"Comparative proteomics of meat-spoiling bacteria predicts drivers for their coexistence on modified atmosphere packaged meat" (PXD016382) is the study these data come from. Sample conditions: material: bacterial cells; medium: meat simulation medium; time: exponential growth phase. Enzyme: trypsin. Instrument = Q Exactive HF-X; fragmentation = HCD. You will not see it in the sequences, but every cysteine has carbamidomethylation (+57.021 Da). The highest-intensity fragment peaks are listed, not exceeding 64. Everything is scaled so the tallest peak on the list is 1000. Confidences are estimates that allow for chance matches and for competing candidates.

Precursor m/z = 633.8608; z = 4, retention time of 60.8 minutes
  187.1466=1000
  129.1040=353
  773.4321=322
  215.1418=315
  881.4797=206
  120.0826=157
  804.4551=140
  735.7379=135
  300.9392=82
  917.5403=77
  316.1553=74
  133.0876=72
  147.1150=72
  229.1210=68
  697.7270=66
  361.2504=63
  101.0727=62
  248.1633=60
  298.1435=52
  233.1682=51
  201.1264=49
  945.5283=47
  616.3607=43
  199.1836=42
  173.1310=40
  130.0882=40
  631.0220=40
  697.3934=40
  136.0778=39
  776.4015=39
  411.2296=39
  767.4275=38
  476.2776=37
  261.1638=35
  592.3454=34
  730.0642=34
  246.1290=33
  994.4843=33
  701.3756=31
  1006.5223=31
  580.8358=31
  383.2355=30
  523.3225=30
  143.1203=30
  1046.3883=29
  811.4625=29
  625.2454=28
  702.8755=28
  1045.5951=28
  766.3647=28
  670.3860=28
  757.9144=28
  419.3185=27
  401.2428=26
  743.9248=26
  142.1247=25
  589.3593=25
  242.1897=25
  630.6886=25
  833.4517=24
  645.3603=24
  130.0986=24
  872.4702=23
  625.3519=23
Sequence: TLLDSIKPLFDEDKISQIDLTK
Estimated probability: 0.99
Also possible: none in contention
Theoretical neutral mass: 2531.3734 Da
Mass error: +16.0 ppm
Intensity explained: 80%
Bond coverage: 17 of 21
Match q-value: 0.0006
Species: Carnobacterium maltaromaticum
Order not fixed by the main ion series: T1-L2, S5-I6, P8-L9, S16-Q17
Annotation:
101.0727 immonium Q
120.0826 immonium F
129.1040 y1-H2O
130.0882 y1-NH3
147.1150 y1
173.1310 SI-CO internal
187.1466 a2
201.1264 SI internal
215.1418 b2
229.1210 LD internal
233.1682 LF-CO internal
242.1897 IK internal
248.1633 y2
261.1638 LF internal
298.1435 LDS-H2O internal
316.1553 LDS internal
361.2504 y3
476.2776 y4
523.3225 y9²⁺
580.8358 y10²⁺
589.3593 y5
630.6886 y16³⁺
631.0220 y16³⁺ iso1
645.3603 y11²⁺
697.3934 y18³⁺
697.7270 y18³⁺ iso1
702.8755 y12²⁺
735.7379 y19³⁺
773.4321 y20³⁺
776.4015 y13²⁺
804.4551 y7
872.4702 y15-H2O²⁺
881.4797 y15²⁺
917.5403 y8
945.5283 y16²⁺
1045.5951 y18²⁺